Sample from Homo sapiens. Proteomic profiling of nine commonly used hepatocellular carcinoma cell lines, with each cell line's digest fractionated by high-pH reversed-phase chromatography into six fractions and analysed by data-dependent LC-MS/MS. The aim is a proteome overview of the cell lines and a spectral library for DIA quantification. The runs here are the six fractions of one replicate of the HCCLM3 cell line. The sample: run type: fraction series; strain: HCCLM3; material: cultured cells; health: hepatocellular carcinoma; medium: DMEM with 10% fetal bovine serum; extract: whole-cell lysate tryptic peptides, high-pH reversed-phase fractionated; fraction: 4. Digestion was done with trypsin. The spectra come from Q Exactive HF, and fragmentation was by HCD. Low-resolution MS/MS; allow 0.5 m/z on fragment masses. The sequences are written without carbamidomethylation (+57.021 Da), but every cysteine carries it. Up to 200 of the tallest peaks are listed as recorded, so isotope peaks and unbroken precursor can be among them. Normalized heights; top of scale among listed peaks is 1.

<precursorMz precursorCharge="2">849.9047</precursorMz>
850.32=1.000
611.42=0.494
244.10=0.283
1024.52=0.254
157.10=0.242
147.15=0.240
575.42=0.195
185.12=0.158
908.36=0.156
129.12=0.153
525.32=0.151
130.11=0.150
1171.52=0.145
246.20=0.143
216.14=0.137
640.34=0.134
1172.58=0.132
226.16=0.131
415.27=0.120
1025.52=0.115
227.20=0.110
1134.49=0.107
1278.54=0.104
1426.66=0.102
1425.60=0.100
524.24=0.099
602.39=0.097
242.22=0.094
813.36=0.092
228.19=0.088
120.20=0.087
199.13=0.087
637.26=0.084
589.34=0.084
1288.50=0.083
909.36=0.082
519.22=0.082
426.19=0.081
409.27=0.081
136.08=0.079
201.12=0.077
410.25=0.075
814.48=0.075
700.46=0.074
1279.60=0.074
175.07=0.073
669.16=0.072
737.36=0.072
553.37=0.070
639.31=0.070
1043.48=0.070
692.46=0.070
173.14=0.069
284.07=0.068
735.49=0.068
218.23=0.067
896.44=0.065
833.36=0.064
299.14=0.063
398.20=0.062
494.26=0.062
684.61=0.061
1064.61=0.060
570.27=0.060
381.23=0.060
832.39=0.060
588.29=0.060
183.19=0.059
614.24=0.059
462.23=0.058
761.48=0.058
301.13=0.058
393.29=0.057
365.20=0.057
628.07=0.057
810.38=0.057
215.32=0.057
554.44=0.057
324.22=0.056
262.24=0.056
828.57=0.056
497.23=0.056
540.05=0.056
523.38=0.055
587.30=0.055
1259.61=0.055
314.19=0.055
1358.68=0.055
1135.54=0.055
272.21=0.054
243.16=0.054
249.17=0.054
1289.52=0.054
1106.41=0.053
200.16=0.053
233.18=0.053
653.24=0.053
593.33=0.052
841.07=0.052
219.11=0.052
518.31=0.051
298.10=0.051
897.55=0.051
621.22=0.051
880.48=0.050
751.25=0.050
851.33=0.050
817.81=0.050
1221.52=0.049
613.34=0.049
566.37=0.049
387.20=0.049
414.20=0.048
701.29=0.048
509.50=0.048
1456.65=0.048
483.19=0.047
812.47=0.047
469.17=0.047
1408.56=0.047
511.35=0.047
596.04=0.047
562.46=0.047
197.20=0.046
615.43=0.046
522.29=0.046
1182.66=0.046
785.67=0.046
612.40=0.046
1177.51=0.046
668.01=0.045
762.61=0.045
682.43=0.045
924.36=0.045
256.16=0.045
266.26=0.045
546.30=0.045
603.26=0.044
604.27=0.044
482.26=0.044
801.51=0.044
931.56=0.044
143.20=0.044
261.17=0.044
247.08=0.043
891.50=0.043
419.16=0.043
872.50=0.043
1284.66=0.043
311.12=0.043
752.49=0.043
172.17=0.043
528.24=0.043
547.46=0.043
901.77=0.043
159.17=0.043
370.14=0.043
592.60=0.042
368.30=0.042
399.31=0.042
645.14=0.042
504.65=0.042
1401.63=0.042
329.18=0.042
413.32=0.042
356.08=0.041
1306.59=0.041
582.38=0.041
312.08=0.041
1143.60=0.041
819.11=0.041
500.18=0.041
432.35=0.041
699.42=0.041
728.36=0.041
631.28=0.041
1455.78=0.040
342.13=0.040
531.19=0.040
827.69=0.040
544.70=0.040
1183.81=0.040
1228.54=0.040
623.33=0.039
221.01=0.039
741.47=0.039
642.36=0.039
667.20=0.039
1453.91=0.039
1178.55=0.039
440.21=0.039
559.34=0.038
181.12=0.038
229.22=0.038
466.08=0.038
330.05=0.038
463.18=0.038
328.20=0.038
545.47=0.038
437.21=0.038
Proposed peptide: NEGNIFPNPEATFVK, carrying a sodium ion in place of a proton (+21.982 Da) at an undetermined site (90%)
Protein match: FACT complex subunit SPT16 (SUPT16H, Q9Y5B9) | Location: 582-596 | Measured neutral mass: 1697.795 Da
Marked peaks: y(1)-H2O+ = 129.12, y(1)+ = 147.15, a(2)+ = 216.14, b(2)-H2O+ = 226.16, b(2)+ = 244.10, y(2)+ = 246.20, b(3)-NH3+ = 284.07, b(3)+ = 301.13, a(4)+ = 387.20, y(3)+ = 393.29, y(4)+ = 494.26, b(5)+ = 528.24, y(7)+ = 813.36, precursor-H2O++ = 841.07, y(9)+ = 1024.52, y(9)+ isotope = 1025.52, b(10)+ = 1134.49, b(10)+ isotope = 1135.54, y(10)+ = 1171.52, y(10)+ isotope = 1172.58, y(11)+ = 1284.66, b(12)+ = 1306.59, y(13)+ = 1455.78